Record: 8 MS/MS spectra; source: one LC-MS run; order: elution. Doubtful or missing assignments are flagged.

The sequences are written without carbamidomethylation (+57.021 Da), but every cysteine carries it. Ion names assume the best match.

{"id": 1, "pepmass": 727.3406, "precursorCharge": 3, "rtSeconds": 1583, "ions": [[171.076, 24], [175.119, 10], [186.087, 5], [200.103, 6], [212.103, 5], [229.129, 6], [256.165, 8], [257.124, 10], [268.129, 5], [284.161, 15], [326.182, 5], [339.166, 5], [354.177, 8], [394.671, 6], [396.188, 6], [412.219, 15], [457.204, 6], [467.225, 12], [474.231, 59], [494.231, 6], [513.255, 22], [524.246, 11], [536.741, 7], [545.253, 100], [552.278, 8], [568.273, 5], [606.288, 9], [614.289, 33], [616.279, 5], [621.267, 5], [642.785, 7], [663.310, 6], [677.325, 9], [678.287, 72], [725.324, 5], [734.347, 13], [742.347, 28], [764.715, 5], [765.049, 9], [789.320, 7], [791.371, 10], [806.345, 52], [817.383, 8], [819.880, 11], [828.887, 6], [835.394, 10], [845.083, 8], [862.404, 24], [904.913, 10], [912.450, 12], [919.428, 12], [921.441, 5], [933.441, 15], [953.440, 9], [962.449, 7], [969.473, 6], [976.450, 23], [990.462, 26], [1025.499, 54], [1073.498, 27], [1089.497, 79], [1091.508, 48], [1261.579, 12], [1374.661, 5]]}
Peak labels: 175.12 is y1 +R, 474.23 is y4 +P(ox)GE, 621.27 is y5 +M(ox), 678.29 is y6 +G, 806.35 is y7 +Q, 919.43 is y8 +L, 976.45 is y9 +G, 1089.50 is y10 +P(ox), 545.25 is y10++, 828.89 is y17++, 962.45 is y20++ +PP(ox)G, 200.10 is b3 +GAA, 257.12 is b4 +G, 354.18 is b5 +P, 467.23 is b6 +P(ox), 524.25 is b7 +G, 734.35 is b9 +PP(ox), 791.37 is b10 +G, 862.40 is b11 +A, 933.44 is b12 +A, 990.46 is b13 +G, 1091.51 is b14 +T, 1261.58 is b16 +P(ox)G, 1374.66 is b17 +L, 457.20 is y4-NH3, 614.29 is y6-CH4SO, 742.35 is y7-CH4SO, 789.32 is y7-NH3, 394.67 is y7-H2O++, 912.45 is y9-CH4SO, 1025.50 is y10-CH4SO, 513.26 is y10-CH4SO++, 536.74 is y10-NH3++, 819.88 is y17-H2O++, 904.91 is y19-H2O++, 953.44 is y20-H2O++, 1073.50 is b14-H2O, 229.13 is a4, 326.18 is a5, 171.08 is internal-P(ox)G, 186.09 is internal-QG, 268.13 is internal-GPP(ox), 284.16 is internal-P(ox)GL, 339.17 is internal-AGPP(ox), 412.22 is internal-P(ox)GLQ, 616.28 is internal-P(ox)GLQGM(ox)
Peptide matches:
1) GAAGPP(ox)GPP(ox)GAAGTP(ox)GLQGM(ox)P(ox)GER [65%]

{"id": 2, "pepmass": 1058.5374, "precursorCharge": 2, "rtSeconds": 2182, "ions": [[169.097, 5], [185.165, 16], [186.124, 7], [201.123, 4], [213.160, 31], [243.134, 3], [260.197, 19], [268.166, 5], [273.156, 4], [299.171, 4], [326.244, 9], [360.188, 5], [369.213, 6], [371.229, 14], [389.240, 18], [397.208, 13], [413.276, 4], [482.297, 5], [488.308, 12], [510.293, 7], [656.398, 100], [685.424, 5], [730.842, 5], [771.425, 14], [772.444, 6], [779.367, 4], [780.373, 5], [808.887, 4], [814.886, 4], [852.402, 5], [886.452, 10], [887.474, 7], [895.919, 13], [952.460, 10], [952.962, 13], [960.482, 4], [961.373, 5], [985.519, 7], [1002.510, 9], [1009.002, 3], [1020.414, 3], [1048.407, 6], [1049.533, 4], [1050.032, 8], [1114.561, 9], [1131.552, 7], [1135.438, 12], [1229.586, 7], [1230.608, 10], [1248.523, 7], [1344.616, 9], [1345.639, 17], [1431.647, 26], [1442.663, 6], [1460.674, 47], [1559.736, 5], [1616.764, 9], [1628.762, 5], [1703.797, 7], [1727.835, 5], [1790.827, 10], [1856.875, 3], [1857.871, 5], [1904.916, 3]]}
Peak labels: 260.20 is y2 +LK, 389.24 is y3 +E, 488.31 is y4 +V, 656.40 is y6 +PA, 771.43 is y7 +D, 886.45 is y8 +D, 985.52 is y9 +V, 1114.56 is y10 +E, 1229.59 is y11 +D, 1344.62 is y12 +D, 1431.65 is y13 +S, 1559.74 is y14 +K, 780.37 is y14++, 1616.76 is y15 +G, 808.89 is y15++, 1703.80 is y16 +S, 852.40 is y16++, 1790.83 is y17 +S, 895.92 is y17++, 952.46 is y18++ +I, 1009.00 is y19++ +L, 213.16 is b2 +VL, 326.24 is b3 +I, 413.28 is b4 +S, 685.42 is b7 +SGK, 1002.51 is b10 +SDD, 1131.55 is b11 +E, 1345.64 is b13 +VD, 1460.67 is b14 +D, 730.84 is b14++, 779.37 is b15++ +P, 1628.76 is b16 +A, 814.89 is b16++, 1727.84 is b17 +V, 1856.88 is b18 +E, 371.23 is y3-H2O, 482.30 is b5-H2O, 1442.66 is b14-H2O, 185.17 is a2, 1049.53 is precursor-H2O++, 1050.03 is precursor-NH3++, 169.10 is internal-PA, 186.12 is internal-GK, 201.12 is internal-IS, 243.13 is internal-EL, 268.17 is internal-PAV, 273.16 is internal-SGK, 360.19 is internal-SSGK, 397.21 is internal-PAVE, 510.29 is internal-PAVEL, 952.96 is y18++ 13C, 1857.87 is b18 13C
Peptide matches:
1) VLISSGKSDDEVDDPAVELK [99%]
Bonds covered: 18 of 19
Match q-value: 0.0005
Species: Homo sapiens

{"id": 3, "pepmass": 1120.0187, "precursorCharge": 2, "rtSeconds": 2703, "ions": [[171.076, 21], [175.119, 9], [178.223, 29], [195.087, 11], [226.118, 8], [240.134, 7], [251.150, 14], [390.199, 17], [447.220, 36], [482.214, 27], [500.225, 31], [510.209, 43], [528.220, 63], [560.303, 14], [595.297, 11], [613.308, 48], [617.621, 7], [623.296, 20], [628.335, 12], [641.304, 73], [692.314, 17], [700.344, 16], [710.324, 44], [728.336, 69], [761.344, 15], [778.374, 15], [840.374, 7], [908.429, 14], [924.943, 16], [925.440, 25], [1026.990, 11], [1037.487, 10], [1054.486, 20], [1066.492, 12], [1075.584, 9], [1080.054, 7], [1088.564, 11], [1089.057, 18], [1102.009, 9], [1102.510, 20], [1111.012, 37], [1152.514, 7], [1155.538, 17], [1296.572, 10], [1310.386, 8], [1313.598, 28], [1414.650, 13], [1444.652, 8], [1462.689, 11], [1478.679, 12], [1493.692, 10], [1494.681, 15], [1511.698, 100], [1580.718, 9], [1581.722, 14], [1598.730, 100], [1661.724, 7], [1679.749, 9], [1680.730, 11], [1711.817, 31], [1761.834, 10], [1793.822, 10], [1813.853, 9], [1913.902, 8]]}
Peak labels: 390.20 is y3 +NEK, 447.22 is y4 +G, 560.30 is y5 +L, 778.37 is y6 +W(diox), 925.44 is y7 +F, 1054.49 is y8 +E, 1155.54 is y9 +T, 1313.60 is y11 +GT, 1414.65 is y12 +T, 1511.70 is y13 +P, 1598.73 is y14 +S, 1711.82 is y15 +L, 924.94 is y16++ +H, 1026.99 is y18++ +FG, 528.22 is b5, 641.30 is b6 +L, 728.34 is b7 +S, 840.37 is b15++, 761.34 is y6-NH3, 1493.69 is y13-H2O, 1494.68 is y13-NH3, 1580.72 is y14-H2O, 510.21 is b5-H2O, 623.30 is b6-H2O, 710.32 is b7-H2O, 908.43 is b9-H2O, 1066.49 is b11-H2O, 1661.72 is b15-H2O, 500.23 is a5, 613.31 is a6, 700.34 is a7, 1111.01 is precursor-H2O++, 195.09 is internal-GH, 251.15 is internal-HL, 1581.72 is y14-H2O 13C
Peptide matches:
1) EGFGHLSPTGTTEFW(diox)LGNEK [90%]
Bonds covered: 14 of 19
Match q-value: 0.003
Species: Homo sapiens

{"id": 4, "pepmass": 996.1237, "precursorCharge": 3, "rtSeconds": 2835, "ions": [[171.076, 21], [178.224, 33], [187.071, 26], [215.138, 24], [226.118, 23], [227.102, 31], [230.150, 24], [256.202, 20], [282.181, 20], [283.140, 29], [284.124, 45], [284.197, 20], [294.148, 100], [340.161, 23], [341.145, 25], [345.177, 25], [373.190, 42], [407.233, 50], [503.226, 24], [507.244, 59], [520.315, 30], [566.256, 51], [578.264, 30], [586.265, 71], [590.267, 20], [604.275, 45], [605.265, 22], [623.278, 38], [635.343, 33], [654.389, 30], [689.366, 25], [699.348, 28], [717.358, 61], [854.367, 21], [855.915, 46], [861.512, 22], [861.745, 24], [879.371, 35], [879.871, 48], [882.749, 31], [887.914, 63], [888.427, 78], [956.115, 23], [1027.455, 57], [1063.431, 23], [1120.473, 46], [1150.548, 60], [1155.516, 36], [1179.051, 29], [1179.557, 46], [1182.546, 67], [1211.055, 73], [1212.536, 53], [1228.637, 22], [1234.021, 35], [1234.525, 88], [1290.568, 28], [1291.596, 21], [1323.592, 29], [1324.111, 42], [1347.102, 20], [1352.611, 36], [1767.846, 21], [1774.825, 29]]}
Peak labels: 294.15 is y2 +M(ox)K, 407.23 is y3 +I, 520.32 is y4 +I, 635.34 is y5 +D, 861.51 is y7 +IL, 1774.83 is y15, 887.91 is y15++, 1182.55 is y21++, 1211.06 is y22++ +G, 284.12 is b3 +GPE, 341.15 is b4 +G, 566.26 is b6 +PQ, 623.28 is b7 +G, 1027.46 is b11, 1155.52 is b12 +Q, 578.26 is b12++, 1212.54 is b13 +G, 854.37 is b18++, 1063.43 is b21++ +ECE, 1234.02 is b24++ +ILD, 1290.57 is b25++ +I, 1347.10 is b26++ +I, 230.15 is y2-CH4SO, 855.92 is y15-CH4SO++, 1767.85 is y16-CH4SO, 1150.55 is y21-CH4SO++, 1179.05 is y22-CH4SO++, 605.27 is b7-H2O, 171.08 is internal-P(ox)G, 187.07 is internal-EG, 226.12 is internal-PQ, 227.10 is internal-PE, 283.14 is internal-GPQ, 340.16 is internal-GPQG, 590.27 is internal-PP(ox)GHQG, 1179.56 is y22-CH4SO++ 13C, 1234.53 is b24++ 13C
Peptide matches:
1) GPEGPQGPP(ox)GHQGPP(ox)GP(ox)DECEILDIIM(ox)K [20%]
2) GPEGPQGPP(ox)GHQGP(ox)P(ox)GPDECEILDIIM(ox)K [15%]

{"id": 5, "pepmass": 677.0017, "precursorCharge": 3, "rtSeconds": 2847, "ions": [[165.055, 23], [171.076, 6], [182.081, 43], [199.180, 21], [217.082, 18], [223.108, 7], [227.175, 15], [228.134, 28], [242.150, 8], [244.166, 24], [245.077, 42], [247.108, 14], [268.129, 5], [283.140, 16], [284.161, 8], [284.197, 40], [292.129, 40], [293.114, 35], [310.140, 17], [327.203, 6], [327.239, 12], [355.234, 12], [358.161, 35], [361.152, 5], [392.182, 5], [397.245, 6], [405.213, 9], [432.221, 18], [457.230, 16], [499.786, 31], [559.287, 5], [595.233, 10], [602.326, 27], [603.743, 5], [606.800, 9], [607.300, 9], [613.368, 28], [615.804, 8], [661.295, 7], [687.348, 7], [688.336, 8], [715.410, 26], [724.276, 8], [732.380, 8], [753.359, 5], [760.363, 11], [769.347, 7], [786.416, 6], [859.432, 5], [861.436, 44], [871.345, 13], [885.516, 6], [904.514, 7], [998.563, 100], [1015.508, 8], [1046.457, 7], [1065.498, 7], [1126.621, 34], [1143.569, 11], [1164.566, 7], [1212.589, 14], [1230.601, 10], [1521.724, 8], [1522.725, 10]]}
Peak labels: 182.08 is y1 +Y, 310.14 is y2 +Q, 245.08 is b2 +DE, 358.16 is b3 +L, 457.23 is b4 +V, 861.44 is b7 +KFE, 1015.51 is b9 +PG, 1143.57 is b10 +Q, 1230.60 is b11 +S, 615.80 is b11++, 1521.72 is b14 +YAG, 292.13 is y2-H2O, 293.11 is y2-NH3, 392.18 is y3-NH3, 284.16 is b5-H2O++, 1212.59 is b11-H2O, 606.80 is b11-H2O++, 688.34 is b12-H2O++, 217.08 is a2, 228.13 is internal-AGV, 283.14 is internal-PGQ, 327.20 is internal-VVQ, 405.21 is internal-KFE, 607.30 is b11-H2O++ 13C, 1522.73 is b14 13C
Peptide matches:
1) DELVKFEPGQSYAGVVQY [99%]
Bonds covered: 10 of 17
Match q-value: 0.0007
Species: Homo sapiens

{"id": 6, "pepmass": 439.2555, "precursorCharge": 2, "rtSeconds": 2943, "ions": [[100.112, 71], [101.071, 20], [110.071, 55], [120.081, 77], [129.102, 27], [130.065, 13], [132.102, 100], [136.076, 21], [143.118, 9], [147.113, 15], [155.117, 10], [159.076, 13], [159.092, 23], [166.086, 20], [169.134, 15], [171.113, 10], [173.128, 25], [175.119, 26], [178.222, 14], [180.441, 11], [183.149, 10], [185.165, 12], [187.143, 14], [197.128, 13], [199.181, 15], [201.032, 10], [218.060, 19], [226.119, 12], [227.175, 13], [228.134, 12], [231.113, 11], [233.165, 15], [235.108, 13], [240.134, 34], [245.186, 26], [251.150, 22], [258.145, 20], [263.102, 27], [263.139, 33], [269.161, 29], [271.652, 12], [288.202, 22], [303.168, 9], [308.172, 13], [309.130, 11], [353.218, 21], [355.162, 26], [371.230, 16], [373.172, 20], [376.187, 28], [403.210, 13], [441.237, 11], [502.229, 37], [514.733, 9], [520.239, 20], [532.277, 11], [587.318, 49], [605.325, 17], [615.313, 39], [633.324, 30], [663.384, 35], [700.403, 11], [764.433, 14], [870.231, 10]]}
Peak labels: 132.10 is y1 +L, 245.19 is y2 +I, 258.15 is b2 +EK, 373.17 is b3 +D, 520.24 is b4 +F, 633.32 is b5 +I, 227.18 is y2-H2O, 240.13 is b2-H2O, 355.16 is b3-H2O, 502.23 is b4-H2O, 615.31 is b5-H2O, 605.33 is a5, 376.19 is internal-DFI, 120.08 is Imm-F
Peptide matches:
1) EKDFIIL [98%]
Bonds covered: 5 of 6
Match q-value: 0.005
Species: Homo sapiens

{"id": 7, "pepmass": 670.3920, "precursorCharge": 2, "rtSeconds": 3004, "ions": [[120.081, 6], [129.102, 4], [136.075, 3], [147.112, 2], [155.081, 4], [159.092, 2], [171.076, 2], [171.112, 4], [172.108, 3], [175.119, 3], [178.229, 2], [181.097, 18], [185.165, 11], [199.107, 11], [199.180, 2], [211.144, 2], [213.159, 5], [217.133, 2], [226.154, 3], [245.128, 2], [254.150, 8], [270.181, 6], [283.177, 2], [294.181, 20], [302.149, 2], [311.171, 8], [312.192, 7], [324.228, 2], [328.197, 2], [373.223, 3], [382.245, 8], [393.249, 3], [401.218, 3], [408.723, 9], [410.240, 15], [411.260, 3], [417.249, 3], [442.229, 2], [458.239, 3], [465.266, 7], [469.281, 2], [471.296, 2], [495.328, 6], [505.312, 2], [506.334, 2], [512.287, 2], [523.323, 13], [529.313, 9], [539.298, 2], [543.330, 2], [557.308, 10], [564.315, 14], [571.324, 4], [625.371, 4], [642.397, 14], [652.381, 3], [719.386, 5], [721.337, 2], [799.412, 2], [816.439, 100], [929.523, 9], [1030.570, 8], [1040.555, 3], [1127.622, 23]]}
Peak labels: 175.12 is y1 +R, 719.39 is y6, 816.44 is y7 +P, 408.72 is y7++, 929.52 is y8 +L, 465.27 is y8++, 1030.57 is y9 +T, 1127.62 is y10 +P, 564.32 is y10++, 213.16 is b2 +VL, 411.26 is b4 +PT, 799.41 is y7-NH3, 393.25 is b4-H2O, 506.33 is b5-H2O, 185.17 is a2, 155.08 is internal-PG, 171.11 is internal-PT-CO, 181.10 is internal-PT-H2O, 199.11 is internal-PT, 211.14 is internal-LP, 294.18 is internal-LPT-H2O, 312.19 is internal-LPT
Peptide matches:
1) VLPTLPGTLCLR [99%]
Bonds covered: 6 of 11
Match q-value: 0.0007
Species: Homo sapiens

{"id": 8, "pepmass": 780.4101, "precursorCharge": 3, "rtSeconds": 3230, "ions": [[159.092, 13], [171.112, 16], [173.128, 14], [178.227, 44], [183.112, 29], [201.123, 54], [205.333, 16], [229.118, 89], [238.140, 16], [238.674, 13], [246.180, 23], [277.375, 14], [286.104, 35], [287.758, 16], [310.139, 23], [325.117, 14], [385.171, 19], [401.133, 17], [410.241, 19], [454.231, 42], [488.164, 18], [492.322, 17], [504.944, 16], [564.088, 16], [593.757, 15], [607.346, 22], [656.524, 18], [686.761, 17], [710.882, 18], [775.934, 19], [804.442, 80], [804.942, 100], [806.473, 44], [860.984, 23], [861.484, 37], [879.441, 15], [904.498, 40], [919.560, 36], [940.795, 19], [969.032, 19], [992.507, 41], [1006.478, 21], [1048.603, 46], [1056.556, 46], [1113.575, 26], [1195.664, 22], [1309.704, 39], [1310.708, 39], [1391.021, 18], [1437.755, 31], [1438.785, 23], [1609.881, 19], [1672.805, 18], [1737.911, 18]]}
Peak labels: 246.18 is y2 +VK, 173.13 is y3++ +V, 492.32 is y4 +F, 607.35 is y5 +D, 806.47 is y7 +AK, 919.56 is y8 +I, 1048.60 is y9 +E, 1195.66 is y10 +F, 1309.70 is y11 +N, 1437.76 is y12 +Q, 775.93 is y13++ +L, 804.44 is y14++ +G, 860.98 is y15++ +I, 904.50 is y16++ +S, 969.03 is y17++ +E, 1113.58 is y20++ +DSS, 229.12 is b2 +LD, 710.88 is y12-NH3++, 385.17 is b4-H2O, 201.12 is a2, 171.11 is internal-IG, 804.94 is y14++ 13C, 861.48 is y15++ 13C, 1310.71 is y11 13C
Peptide matches:
1) LDSSESIGLQNFEIAKDFVVK [99%]
Bonds covered: 17 of 20
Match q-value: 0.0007
Species: Homo sapiens

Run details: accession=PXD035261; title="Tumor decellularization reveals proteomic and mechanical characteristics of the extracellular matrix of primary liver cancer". The sample material stems from Homo sapiens. The study characterizes the extracellular matrix of primary liver cancers (hepatocellular carcinoma and cholangiocarcinoma) by decellularizing tumor and adjacent liver tissue and profiling the matrix proteome, alongside mechanical testing. Tumor and adjacent non-tumor matrix scaffolds from patients were analyzed by label-free proteomics, some with repeat injections. The digesting enzyme was trypsin. Instrument = Orbitrap Fusion Lumos; fragmentation = HCD.